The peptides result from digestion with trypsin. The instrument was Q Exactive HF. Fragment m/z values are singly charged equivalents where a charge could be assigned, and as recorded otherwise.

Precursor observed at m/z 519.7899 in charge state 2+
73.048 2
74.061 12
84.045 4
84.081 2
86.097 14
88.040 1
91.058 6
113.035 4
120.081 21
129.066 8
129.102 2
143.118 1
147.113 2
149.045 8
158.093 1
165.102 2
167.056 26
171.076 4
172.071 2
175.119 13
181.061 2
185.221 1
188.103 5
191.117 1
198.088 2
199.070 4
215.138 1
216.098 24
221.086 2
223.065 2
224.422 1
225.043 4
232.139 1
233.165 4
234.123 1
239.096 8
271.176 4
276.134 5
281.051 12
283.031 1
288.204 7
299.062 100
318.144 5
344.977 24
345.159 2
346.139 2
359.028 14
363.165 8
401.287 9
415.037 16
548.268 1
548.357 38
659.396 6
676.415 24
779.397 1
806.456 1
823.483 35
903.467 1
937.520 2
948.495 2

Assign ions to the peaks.
175.119 → y1
288.204 → y2
401.287 → y3
548.357 → y4
676.415 → y5
823.483 → y6
937.520 → y7
216.098 → b2
363.165 → b3
158.093 → y1-NH3
271.176 → y2-NH3
806.456 → y6-NH3
198.088 → b2-H2O
199.070 → b2-NH3
345.159 → b3-H2O
346.139 → b3-NH3
74.061 → a1
188.103 → a2
276.134 → internal-FQ
84.045 → imm Q-NH3
86.097 → imm L/I
120.081 → imm F

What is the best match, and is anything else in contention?
TNFQFILR
Certainty: very high

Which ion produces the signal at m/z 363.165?
m/z 363.165 corresponds to b3, i.e. the first 3 residues (TNF), charge 1+.